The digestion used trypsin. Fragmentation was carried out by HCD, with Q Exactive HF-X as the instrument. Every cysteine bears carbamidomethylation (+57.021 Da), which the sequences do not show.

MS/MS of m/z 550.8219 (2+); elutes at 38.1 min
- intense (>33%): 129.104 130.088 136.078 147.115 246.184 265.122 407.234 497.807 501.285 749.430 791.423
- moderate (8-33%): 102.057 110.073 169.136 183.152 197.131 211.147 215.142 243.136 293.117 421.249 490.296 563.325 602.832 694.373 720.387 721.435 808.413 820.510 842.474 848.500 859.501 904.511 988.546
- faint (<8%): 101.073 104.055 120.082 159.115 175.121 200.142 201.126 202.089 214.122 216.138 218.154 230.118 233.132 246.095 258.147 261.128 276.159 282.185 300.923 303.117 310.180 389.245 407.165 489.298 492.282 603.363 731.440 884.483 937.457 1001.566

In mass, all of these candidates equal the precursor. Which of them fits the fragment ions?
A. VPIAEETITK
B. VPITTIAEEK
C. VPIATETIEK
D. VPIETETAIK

Candidate C: VPIATETIEK.

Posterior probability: 0.99
Fragment assignments: y(1)+ = 147.115 | y(2)+ = 276.159 | y(3)+ = 389.245 | y(4)+ = 490.296 | y(6)+ = 720.387 | y(7)+ = 791.423 | y(8)+ = 904.511 | y(9)+ = 1001.566 | y(9)++ = 501.285 | b(2)+ = 197.131 | y(1)-H2O+ = 129.104 | y(1)-NH3+ = 130.088 | y(2)-H2O+ = 258.147 | y(9)-H2O++ = 492.282 | a(2)+ = 169.136 | internal-PIA = 282.185 | imm. E = 102.057
Probable second peptide in the scan: YENMGVPYK [z=2] - b(2)+ = 293.117 | y(2)+ = 310.180 | y(3)+ = 407.234 | y(5)+ = 563.325 | y(6)+ = 694.373 | y(7)+ = 808.413 | y(8)+ = 937.457